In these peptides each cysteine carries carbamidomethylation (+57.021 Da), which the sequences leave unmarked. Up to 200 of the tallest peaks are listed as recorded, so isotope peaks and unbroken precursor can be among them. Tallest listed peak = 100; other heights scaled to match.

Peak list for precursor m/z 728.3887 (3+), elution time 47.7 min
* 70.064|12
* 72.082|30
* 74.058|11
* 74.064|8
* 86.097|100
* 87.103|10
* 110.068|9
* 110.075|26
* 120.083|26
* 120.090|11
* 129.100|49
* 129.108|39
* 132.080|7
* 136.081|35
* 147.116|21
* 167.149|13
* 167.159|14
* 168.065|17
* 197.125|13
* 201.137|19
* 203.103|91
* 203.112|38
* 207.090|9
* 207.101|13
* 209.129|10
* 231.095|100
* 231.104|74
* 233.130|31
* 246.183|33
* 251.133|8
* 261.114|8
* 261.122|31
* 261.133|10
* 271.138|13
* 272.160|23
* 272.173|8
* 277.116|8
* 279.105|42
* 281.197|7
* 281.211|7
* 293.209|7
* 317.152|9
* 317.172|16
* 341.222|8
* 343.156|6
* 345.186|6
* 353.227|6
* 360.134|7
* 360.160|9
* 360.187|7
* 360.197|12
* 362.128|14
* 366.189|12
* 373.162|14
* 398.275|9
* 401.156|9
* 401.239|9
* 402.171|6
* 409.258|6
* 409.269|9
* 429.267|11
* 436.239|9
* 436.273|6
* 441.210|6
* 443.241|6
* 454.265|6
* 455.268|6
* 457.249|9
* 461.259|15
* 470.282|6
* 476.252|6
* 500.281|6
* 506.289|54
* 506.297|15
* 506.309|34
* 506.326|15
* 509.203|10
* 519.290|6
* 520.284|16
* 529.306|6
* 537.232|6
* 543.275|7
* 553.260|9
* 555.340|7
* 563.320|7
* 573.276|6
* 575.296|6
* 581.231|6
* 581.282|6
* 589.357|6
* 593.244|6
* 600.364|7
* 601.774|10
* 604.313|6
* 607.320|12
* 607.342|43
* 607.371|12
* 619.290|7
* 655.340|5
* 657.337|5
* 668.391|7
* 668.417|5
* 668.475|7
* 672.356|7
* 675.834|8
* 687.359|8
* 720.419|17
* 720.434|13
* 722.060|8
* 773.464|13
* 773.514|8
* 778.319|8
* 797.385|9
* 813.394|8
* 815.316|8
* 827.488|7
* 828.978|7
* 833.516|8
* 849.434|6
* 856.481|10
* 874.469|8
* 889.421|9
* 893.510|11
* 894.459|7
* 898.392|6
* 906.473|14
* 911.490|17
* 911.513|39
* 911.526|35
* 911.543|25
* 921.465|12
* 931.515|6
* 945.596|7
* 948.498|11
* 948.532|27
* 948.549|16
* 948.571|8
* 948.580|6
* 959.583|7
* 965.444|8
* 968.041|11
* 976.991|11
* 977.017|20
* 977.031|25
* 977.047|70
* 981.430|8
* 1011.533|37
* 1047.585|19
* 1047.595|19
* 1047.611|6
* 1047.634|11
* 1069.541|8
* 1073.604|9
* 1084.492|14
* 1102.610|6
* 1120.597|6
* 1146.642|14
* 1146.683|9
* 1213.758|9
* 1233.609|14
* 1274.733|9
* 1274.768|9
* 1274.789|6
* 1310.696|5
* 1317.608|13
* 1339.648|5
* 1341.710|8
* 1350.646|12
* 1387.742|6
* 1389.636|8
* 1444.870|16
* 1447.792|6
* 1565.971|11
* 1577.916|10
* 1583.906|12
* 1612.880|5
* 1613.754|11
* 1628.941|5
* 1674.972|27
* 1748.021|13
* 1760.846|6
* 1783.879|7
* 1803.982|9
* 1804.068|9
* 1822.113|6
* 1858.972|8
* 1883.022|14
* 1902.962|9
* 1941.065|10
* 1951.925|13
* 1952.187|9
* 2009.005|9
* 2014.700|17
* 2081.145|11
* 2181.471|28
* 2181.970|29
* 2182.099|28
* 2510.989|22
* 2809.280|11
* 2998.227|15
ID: TEMFETGLKVVDLLTPYVK
Chance of being right: 99%
PTMs: none | Theoretical neutral mass: 2182.1595 Da | Precursor mass error: -7.0 ppm | Source protein: ATP synthase subunit beta (atpD, A0ABM9GRH9) | Taxon: Streptomyces globisporus | Order not shown by the fragments: T1-E2, G7-L8, P16-Y17, V18-K19
Matched peaks: imm. P at 70.064, imm. V at 72.082, imm. L/I at 86.097, imm. F at 120.083, y(1)-H2O at 129.100, a(2) at 203.103, b(2) at 231.095, y(2) at 246.183, int. TGL at 272.160, int. GLKV at 398.275, y(4) at 506.297, b(4) at 509.203, y(5) at 607.342, b(12)²⁺ at 675.834, y(6) at 720.434, y(14)²⁺ at 773.464, b(7)-H2O at 778.319, y(15)-H2O²⁺ at 828.978, y(7) at 833.516, y(16)²⁺ at 911.526, y(8)-NH3 at 931.515, y(8) at 948.532, y(17)-H2O²⁺ at 968.041, y(17)²⁺ at 977.047, y(9) at 1047.595, y(10) at 1146.683, y(11) at 1274.768, b(12) at 1350.646, y(13) at 1444.870, y(15) at 1674.972

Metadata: The sample analysed here came from Streptomyces globisporus. Recorded for this sample: material: mycelium; setting: rhizosphere isolate of wild medicinal plants; medium: ISP-4 broth; time: 3 days growth; extract: intracellular proteins, tryptic digest. Cleaved with trypsin. Tandem mass spectra were obtained on TripleTOF 5600.